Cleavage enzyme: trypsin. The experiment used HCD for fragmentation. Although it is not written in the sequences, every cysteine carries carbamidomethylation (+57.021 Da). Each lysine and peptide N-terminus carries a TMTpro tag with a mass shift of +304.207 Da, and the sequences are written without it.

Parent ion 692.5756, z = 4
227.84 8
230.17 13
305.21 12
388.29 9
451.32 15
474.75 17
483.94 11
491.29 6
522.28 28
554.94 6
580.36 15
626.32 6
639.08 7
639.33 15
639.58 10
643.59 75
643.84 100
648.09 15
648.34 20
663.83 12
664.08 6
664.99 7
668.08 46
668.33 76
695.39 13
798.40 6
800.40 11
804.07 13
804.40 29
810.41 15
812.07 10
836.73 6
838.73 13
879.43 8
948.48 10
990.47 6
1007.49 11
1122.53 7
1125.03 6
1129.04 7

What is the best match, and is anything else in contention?
WGREDKS(ph)DQS(ph)DDEK
Conf.: 99%

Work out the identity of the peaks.
  451.32 y1 +K
  580.36 y2 +E
  695.39 y3 +D
  810.41 y4 +D
  491.29 b1 +W
  948.48 b5
  474.75 b5++
  554.94 b8+++ +KS(ph)D
  879.43 y5-H3PO4
  1007.49 y6-H3PO4
  1122.53 y7-H3PO4
  668.08 p-H3PO4++++
  305.21 cleaved tag
  668.33 p-H3PO4++++ isotope

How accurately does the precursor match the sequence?
Error +0.4 ppm vs. calculated m/z 692.5753.

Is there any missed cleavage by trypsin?
The sequence shows 2: after R3 and K6.

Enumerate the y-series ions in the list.
y1, y2, y3 and y4.